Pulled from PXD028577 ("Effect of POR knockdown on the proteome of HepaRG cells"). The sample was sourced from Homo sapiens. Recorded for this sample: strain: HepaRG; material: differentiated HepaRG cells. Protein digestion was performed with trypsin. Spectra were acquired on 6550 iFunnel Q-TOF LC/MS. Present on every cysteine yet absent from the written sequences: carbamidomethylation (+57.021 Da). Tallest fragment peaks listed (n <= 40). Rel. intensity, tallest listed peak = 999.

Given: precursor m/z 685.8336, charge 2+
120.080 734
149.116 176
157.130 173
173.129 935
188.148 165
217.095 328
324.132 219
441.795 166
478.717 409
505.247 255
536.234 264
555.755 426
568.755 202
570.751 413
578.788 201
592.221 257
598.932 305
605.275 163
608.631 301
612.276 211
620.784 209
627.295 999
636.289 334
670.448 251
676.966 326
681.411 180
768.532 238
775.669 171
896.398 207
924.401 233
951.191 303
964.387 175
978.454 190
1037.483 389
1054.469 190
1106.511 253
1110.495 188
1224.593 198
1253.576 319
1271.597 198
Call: LFSSQCGKMANK, 0.60
Neutral mass: 1369.653 Da
Peak identities:
ion	m/z
imm(F)	120.080
b10^2+	555.755
y11-NH3^2+	620.784
b10	1110.495